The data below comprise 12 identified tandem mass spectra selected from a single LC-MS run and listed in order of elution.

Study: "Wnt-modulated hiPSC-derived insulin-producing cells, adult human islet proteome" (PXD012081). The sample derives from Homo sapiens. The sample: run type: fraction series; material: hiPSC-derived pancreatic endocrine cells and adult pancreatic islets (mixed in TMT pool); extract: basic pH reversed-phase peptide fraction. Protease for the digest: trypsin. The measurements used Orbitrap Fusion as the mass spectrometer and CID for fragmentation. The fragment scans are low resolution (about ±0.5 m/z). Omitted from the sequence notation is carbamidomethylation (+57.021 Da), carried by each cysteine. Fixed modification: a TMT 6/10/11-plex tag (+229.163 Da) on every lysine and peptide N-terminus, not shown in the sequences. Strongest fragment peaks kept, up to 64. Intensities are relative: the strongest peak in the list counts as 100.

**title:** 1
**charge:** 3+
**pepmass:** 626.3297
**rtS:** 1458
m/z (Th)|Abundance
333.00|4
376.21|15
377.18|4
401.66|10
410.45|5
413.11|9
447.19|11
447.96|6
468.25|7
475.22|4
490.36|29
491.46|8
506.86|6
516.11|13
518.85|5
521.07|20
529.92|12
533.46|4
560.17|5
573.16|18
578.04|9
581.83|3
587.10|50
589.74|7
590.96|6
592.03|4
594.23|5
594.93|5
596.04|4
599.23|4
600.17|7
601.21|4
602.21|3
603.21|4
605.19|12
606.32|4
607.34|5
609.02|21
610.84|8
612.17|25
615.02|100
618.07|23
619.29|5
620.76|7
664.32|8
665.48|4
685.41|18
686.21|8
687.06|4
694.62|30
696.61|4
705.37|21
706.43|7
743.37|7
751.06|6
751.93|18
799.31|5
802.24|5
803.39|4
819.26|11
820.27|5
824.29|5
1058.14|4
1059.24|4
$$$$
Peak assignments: 376.21 (y1), 490.36 (y2), 618.07 (y3), 705.37 (y4), 819.26 (y5), 607.34 (y8++), 468.25 (b2), 664.32 (b4), 824.29 (b5), 413.11 (b5++), 529.92 (b7++), 587.10 (b8++), 694.62 (b10++), 447.19 (b6-H2O++), 685.41 (b10-H2O++), 377.18 (y1 isotope), 491.46 (y2 isotope), 665.48 (b4 isotope), 706.43 (y4 isotope), 820.27 (y5 isotope)
Peptide: HTPVCSFNSQNK (0.99)
Calculated mass: 1875.9667 Da; Matched intensity: 40%; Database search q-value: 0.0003; Order not shown by the fragments: H1-T2, P3-V4, S6-F7

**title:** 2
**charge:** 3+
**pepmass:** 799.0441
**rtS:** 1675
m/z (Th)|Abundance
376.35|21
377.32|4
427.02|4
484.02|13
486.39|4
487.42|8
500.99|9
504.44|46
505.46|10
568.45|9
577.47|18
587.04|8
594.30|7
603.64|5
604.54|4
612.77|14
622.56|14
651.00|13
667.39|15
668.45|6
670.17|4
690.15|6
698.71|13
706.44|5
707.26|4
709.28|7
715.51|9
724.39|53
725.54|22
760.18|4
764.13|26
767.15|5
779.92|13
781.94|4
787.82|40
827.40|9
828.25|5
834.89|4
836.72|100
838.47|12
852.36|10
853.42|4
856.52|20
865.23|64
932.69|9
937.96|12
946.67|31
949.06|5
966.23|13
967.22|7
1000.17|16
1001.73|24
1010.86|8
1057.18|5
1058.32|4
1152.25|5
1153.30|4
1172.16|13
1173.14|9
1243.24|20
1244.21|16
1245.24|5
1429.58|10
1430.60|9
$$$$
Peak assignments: 376.35 (y1), 504.44 (y2), 667.39 (y3), 724.39 (y4), 852.36 (y5), 966.23 (y6), 1152.25 (y8), 612.77 (y9++), 698.71 (y11++), 779.92 (y12++), 594.30 (b3), 709.28 (b4), 1000.17 (b6), 1057.18 (b7), 587.04 (b8++), 1243.24 (b9), 622.56 (b9++), 651.00 (b10++), 1429.58 (b11), 715.51 (b11++), 836.72 (b13++), 865.23 (b14++), 946.67 (b15++), 834.89 (y13-H2O++), 827.40 (b13-H2O++), 377.32 (y1 isotope), 505.46 (y2 isotope), 668.45 (y3 isotope), 725.54 (y4 isotope), 853.42 (y5 isotope), 967.22 (y6 isotope), 1058.32 (b7 isotope), 1153.30 (y8 isotope), 1244.21 (b9 isotope), 1430.60 (b11 isotope)
Peptide: SNYDQYGDAGENQGYQK (0.99)
Calculated mass: 2394.1130 Da; Matched intensity: 67%; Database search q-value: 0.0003; Order not shown by the fragments: S1-Y3

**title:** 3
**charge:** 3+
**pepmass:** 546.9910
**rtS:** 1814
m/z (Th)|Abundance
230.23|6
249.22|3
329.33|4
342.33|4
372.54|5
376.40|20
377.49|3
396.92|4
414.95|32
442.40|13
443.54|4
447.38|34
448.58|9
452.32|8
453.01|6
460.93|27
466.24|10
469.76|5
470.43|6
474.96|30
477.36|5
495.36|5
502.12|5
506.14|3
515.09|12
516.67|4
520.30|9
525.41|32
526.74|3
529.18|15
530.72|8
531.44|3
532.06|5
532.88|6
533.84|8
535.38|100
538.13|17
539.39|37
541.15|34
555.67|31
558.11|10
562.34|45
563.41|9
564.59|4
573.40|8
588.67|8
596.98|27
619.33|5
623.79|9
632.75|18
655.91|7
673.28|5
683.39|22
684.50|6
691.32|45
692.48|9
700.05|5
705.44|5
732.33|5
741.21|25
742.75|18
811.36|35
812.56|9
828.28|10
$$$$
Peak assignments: 376.40 (y1), 447.38 (y2), 562.34 (y3), 691.32 (y4), 828.28 (y5), 414.95 (y5++), 655.91 (y9++), 329.33 (b1), 442.40 (b2), 683.39 (b4), 811.36 (b5), 474.96 (b6++), 539.39 (b7++), 596.98 (b8++), 632.75 (b9++), 541.15 (p-H2O+++), 377.49 (y1 isotope), 443.54 (b2 isotope), 563.41 (y3 isotope), 684.50 (b4 isotope), 692.48 (y4 isotope), 812.56 (b5 isotope)
Peptide: VLIQQHEDAK (0.99)
Calculated mass: 1637.9507 Da; Matched intensity: 49%; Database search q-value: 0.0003; Order not shown by the fragments: I3-Q4

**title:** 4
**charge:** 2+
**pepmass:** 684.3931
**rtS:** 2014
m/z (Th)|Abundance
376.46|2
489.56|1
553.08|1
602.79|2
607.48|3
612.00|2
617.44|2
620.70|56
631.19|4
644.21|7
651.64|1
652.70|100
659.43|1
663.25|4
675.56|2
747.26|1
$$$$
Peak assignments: 376.46 (y1)
Peptide: M[Oxidation]M[Oxidation]ANGILK (0.90)
Calculated mass: 1366.7718 Da; Matched intensity: 1%; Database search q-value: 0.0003; Order not shown by the fragments: M1-L7

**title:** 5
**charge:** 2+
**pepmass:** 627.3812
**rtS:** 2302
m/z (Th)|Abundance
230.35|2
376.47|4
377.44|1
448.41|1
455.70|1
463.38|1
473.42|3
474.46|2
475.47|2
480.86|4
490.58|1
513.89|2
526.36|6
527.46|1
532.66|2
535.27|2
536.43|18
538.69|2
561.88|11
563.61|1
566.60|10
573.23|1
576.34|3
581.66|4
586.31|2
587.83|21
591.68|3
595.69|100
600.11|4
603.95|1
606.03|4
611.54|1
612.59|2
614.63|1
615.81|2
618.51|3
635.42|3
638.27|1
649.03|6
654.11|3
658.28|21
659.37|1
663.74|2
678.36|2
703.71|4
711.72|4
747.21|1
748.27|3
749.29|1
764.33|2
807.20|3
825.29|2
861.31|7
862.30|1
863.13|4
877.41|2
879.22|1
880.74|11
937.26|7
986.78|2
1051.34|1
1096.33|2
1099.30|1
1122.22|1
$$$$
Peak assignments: 376.47 (y1), 576.34 (y3), 678.36 (b4), 618.51 (p-H2O++), 377.44 (y1 isotope)
Peptide: M[Oxidation]ITSLSK (0.85); anything else (0.15)
Calculated mass: 1252.7467 Da; Matched intensity: 4%; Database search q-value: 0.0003; Order not shown by the fragments: M1-S4, L5-S6

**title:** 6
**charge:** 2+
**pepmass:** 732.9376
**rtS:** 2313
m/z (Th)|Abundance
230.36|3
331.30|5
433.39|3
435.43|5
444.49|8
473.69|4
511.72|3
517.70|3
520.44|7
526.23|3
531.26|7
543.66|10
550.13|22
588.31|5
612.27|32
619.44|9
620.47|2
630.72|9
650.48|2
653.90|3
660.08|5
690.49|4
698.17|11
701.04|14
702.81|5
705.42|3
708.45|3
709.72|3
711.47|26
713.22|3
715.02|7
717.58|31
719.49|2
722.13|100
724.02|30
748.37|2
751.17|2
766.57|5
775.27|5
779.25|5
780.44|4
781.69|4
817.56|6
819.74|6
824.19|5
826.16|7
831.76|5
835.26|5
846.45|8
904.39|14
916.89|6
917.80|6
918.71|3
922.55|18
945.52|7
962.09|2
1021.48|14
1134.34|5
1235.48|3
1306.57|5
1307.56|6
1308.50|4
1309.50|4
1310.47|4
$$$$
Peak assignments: 433.39 (y2), 520.44 (y3), 619.44 (y4), 748.37 (y5), 922.55 (y7), 1021.48 (y8), 331.30 (b1), 444.49 (b2), 543.66 (b3), 630.72 (b4), 717.58 (b5), 846.45 (b6), 945.52 (b7), 817.56 (y6-H2O), 904.39 (y7-H2O), 612.27 (b4-H2O), 724.02 (p-H2O++), 620.47 (y4 isotope)
Peptide: TIVSSEVSGK (0.99)
Calculated mass: 1463.8601 Da; Matched intensity: 38%; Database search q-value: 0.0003; Order not shown by the fragments: G9-K10

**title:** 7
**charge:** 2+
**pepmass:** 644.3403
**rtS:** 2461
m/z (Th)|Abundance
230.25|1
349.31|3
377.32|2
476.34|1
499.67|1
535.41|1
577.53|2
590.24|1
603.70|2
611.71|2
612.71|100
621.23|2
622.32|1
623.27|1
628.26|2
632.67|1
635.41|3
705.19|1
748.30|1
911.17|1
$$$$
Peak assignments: 349.31 (a1), 635.41 (p-H2O++)
Peptide: FVTM[Oxidation]GNFAR (0.90)
Calculated mass: 1286.6644 Da; Matched intensity: 4%; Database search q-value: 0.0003; Order not shown by the fragments: F1-R9

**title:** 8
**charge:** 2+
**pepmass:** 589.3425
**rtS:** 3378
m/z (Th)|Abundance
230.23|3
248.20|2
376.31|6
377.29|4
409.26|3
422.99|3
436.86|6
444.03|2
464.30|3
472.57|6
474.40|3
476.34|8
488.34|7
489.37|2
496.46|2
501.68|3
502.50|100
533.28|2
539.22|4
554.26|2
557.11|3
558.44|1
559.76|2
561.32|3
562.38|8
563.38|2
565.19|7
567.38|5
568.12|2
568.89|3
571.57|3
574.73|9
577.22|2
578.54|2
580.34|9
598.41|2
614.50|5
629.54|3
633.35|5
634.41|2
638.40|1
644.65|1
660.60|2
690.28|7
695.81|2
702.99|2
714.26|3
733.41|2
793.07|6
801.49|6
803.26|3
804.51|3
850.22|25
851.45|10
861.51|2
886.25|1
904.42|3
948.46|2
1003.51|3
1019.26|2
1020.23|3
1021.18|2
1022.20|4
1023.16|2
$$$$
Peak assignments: 488.34 (y4), 714.26 (y6), 801.49 (y7), 464.30 (b2), 561.32 (b3), 690.28 (b4), 904.42 (b6), 1003.51 (b7), 580.34 (p-H2O++), 489.37 (y4 isotope)
Peptide: FSPELTVR (0.90)
Calculated mass: 1176.6706 Da; Matched intensity: 13%; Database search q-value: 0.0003; Order not shown by the fragments: L5-T6

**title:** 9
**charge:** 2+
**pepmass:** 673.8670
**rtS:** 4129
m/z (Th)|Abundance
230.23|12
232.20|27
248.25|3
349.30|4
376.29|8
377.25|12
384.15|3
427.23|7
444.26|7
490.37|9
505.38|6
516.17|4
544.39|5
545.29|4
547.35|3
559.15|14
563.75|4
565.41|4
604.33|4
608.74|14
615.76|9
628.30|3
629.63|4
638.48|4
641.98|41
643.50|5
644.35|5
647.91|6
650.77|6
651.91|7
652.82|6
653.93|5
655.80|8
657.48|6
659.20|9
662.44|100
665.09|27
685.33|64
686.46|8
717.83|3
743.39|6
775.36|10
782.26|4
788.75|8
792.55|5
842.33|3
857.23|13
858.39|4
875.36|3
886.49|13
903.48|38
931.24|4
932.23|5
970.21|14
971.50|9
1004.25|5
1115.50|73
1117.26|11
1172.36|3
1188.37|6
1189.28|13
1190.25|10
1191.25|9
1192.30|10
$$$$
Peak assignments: 232.20 (y2), 444.26 (y4), 685.33 (y6), 857.23 (y8), 377.25 (b1), 490.37 (b2), 547.35 (b3), 662.44 (b4), 775.36 (b5), 903.48 (b6), 1115.50 (b8), 427.23 (y4-NH3), 782.26 (y7-H2O), 644.35 (b4-H2O), 886.49 (b6-NH3), 349.30 (a1), 665.09 (p-H2O++), 686.46 (y6 isotope), 858.39 (y8 isotope)
Peptide: FLGDLQPDGR (0.99)
Calculated mass: 1345.7193 Da; Matched intensity: 56%; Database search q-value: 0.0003; Order not shown by the fragments: P7-D8, G9-R10

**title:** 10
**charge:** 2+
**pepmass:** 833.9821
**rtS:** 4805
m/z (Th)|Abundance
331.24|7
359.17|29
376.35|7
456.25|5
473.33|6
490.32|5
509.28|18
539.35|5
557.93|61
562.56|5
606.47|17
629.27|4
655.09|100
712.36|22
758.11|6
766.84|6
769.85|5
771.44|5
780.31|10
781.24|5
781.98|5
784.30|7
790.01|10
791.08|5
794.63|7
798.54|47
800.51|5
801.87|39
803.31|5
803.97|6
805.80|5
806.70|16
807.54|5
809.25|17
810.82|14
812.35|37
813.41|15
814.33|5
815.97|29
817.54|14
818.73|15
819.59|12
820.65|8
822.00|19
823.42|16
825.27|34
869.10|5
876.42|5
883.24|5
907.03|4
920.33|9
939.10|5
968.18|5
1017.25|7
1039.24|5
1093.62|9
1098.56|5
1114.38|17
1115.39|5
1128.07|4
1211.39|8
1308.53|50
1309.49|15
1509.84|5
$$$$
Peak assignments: 376.35 (y1), 490.32 (y2), 823.42 (y5), 920.33 (y6), 509.28 (y7++), 1114.38 (y8), 557.93 (y8++), 606.47 (y9++), 1308.53 (y10), 655.09 (y10++), 359.17 (b1), 456.25 (b2), 331.24 (a1), 825.27 (p-H2O++), 1115.39 (y8 isotope), 1309.49 (y10 isotope)
Peptide: EPPPPPFSVNK (0.99)
Calculated mass: 1665.9496 Da; Matched intensity: 44%; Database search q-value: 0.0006; Order not shown by the fragments: F7-V9

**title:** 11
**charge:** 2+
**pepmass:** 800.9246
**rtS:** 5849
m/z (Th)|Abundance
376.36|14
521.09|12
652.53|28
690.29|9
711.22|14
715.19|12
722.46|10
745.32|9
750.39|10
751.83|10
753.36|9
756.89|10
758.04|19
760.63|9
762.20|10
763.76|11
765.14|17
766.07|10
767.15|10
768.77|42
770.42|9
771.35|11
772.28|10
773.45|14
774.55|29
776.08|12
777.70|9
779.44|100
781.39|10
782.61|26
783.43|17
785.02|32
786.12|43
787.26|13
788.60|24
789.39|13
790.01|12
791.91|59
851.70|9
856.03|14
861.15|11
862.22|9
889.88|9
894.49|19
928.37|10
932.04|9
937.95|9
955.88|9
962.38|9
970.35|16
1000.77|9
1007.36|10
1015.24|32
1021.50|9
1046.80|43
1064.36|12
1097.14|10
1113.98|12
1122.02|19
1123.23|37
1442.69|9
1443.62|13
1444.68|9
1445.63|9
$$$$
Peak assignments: 376.36 (y1), 711.22 (y4), 970.35 (y6), 791.91 (p-H2O++)
Peptide: CQLCVFMGK (0.90)
Calculated mass: 1599.8341 Da; Matched intensity: 10%; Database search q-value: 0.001; Order not shown by the fragments: C1-L3, C4-V5, F6-G8

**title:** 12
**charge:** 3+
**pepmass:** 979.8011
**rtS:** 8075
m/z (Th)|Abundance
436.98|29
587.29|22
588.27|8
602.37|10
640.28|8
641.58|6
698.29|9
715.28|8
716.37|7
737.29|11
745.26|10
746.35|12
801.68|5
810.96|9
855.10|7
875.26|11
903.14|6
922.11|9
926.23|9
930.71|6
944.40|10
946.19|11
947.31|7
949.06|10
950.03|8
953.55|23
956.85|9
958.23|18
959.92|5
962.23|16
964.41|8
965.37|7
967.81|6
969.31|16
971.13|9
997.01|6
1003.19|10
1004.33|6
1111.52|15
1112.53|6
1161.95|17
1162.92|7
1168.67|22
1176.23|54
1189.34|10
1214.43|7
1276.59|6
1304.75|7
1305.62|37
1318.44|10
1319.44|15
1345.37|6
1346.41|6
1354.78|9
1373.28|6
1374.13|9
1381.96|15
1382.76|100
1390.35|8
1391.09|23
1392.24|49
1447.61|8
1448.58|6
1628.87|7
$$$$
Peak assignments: 587.29 (y5), 746.35 (y12++), 967.81 (y15++), 1168.67 (y19++), 1276.59 (y21++), 602.37 (b4), 715.28 (b5), 875.26 (b6), 946.19 (b7), 1003.19 (b8), 1189.34 (b9), 1318.44 (b10), 1447.61 (b11), 926.23 (b14++), 1111.52 (b17++), 1176.23 (b18++), 1381.96 (b22++), 969.31 (y8-H2O), 698.29 (y6-H2O or b5-NH3), 588.27 (y5 isotope), 947.31 (b7 isotope), 1004.33 (b8 isotope), 1448.58 (b11 isotope)
Peptide: VGSELCAGWEEQFEVDREPSLDR (0.99)
Calculated mass: 2936.3813 Da; Matched intensity: 34%; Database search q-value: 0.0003; Order not shown by the fragments: V1-G2, S3-E4, Q12-E14, V15-R17, P19-D22